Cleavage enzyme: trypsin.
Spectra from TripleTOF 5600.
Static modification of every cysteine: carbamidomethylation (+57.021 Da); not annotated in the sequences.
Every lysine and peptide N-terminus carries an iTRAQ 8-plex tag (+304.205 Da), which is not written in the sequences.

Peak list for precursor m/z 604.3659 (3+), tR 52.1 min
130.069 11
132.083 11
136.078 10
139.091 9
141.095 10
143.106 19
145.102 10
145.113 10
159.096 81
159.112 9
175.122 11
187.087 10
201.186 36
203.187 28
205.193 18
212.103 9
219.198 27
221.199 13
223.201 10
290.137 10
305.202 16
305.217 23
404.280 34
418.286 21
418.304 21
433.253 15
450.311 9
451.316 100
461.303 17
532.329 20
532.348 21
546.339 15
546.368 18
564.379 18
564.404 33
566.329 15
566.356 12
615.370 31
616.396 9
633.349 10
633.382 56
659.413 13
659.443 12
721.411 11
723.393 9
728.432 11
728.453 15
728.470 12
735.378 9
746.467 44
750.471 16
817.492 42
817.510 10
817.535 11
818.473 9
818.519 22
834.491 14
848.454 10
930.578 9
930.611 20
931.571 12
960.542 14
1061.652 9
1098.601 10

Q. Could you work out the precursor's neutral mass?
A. 1810.076 Da, which is the difference m/z − 1.00728 multiplied by 3.

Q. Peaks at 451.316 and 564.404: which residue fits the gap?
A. The spacing comes out at 113.088. That corresponds to leucine or isoleucine (L/I), residue mass 113.084.

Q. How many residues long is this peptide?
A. 11 residues.

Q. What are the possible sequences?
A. VGATLALMWLK (prob. 99%)

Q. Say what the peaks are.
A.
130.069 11 ?
132.083 11 ?
136.078 10 ?
139.091 9 ?
141.095 10 ?
143.106 19 ?
145.102 10 ?
145.113 10 ?
159.096 81 ?
159.112 9 ?
175.122 11 ?
187.087 10 ?
201.186 36 ?
203.187 28 ?
205.193 18 ?
212.103 9 ?
219.198 27 ?
221.199 13 ?
223.201 10 ?
290.137 10 ?
305.202 16 ?
305.217 23 ?
404.280 34 b1
418.286 21 ?
418.304 21 ?
433.253 15 ?
450.311 9 ?
451.316 100 y1
461.303 17 b2
532.329 20 ?
532.348 21 b3
546.339 15 ?
546.368 18 ?
564.379 18 ?
564.404 33 y2
566.329 15 ?
566.356 12 ?
615.370 31 b4-H2O
616.396 9 ?
633.349 10 ?
633.382 56 b4
659.413 13 ?
659.443 12 ?
721.411 11 ?
723.393 9 ?
728.432 11 ?
728.453 15 b5-H2O
728.470 12 ?
735.378 9 ?
746.467 44 b5
750.471 16 y3
817.492 42 ?
817.510 10 b6
817.535 11 ?
818.473 9 ?
818.519 22 ?
834.491 14 ?
848.454 10 ?
930.578 9 b7
930.611 20 ?
931.571 12 ?
960.542 14 ?
1061.652 9 b8
1098.601 10 ?

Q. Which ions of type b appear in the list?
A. b1, b2, b3, b4, b5, b6, b7 and b8.

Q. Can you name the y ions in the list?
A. y1, y2 and y3.